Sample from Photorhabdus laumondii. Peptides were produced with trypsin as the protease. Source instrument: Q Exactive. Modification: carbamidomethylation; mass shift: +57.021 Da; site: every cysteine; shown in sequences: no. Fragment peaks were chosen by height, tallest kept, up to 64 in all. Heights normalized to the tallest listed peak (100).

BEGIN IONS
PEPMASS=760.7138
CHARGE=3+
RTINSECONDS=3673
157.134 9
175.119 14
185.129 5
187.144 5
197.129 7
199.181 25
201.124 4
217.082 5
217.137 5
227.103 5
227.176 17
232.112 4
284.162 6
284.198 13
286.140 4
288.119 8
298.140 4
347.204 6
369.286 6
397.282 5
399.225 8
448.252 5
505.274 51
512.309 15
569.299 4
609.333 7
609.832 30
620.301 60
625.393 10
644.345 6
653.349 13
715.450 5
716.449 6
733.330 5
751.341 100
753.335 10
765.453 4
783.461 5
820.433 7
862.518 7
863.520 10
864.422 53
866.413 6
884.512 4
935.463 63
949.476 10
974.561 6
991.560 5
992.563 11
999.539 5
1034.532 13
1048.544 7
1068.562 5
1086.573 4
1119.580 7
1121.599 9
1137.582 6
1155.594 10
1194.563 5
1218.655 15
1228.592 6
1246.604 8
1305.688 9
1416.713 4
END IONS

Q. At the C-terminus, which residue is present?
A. R = arginine.

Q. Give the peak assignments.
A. y7 = 751.341, y9 = 935.463, y6 = 620.301, y8 = 864.422, y5 = 505.274, a2 = 199.181, b2 = 227.176, b5 = 512.309, y1 = 175.119, b3 = 284.198, y10 = 1034.532, b6 = 625.393, internal AI-CO = 157.134, b12 = 1246.604, internal IGID = 399.225, a4 = 369.286, b12-H2O = 1228.592, y3 = 347.204, internal AI = 185.129, b11-H2O = 1068.562, b8 = 783.461, y7-H2O = 733.330, y4 = 448.252, b4 = 397.282, internal TN[Deamidated] = 217.082, y11 = 1194.563, b10 = 999.539, internal GID = 286.140, b8-H2O = 765.453, b14 = 1416.713, b9 = 884.512, b11 = 1086.573

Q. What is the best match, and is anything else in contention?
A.
  IIGIDLGTTN[Deamidated]SCVAIMDGTTAR (98%)

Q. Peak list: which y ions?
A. y1, y3, y4, y5, y6, y7, y8, y9, y10 and y11.